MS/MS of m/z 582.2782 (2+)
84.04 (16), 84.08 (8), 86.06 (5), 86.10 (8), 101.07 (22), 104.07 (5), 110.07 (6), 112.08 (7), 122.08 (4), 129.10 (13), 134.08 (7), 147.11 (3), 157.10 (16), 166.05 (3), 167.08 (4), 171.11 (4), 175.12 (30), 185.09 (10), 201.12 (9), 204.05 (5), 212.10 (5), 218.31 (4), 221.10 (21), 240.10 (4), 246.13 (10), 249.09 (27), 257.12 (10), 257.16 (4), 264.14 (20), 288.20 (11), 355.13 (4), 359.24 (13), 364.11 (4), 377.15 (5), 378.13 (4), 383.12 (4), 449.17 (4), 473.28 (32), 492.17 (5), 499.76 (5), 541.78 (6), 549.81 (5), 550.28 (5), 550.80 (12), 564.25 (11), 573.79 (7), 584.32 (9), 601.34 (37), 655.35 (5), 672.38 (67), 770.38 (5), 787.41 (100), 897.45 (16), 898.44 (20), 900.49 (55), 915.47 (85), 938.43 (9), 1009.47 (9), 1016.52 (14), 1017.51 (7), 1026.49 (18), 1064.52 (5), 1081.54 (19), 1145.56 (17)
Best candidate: M(ox)TQDAQNALR - 99%
Chemical formula: C45H78N16O18S
Mass error: +1.5 ppm
Bonds covered: 9 of 9
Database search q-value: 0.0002
Protein match: Replication factor C subunit 5 (RFC5, P40937)
Precursor neutral mass: 1162.542 Da
Order taken from the database: none
Fragment assignments:
175.12	y1 +R
288.20	y2 +L
359.24	y3 +A
473.28	y4 +N
601.34	y5 +Q
672.38	y6 +A
787.41	y7 +D
915.47	y8 +Q
1016.52	y9 +T
249.09	b2 +M(ox)T
377.15	b3 +Q
492.17	b4 +D
584.32	y5-17
655.35	y6-17
770.38	y7-17
897.45	y8-18
898.44	y8-17
499.76	y9-18^2
185.09	b2-64
221.10	a2
550.28	parent-64^2
84.04	immonium Q-17
86.10	immonium L/I
101.07	immonium Q

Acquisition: This sample is of Homo sapiens origin. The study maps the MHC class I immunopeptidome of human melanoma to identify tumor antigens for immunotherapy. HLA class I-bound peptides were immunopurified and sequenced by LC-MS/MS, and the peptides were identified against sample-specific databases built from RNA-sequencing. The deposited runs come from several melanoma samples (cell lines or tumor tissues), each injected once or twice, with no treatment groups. Experimental condition: extract: MHC class I immunoprecipitated peptides. The peptides under study were measured in the absence of a protease digestion step. Run on orbitrap.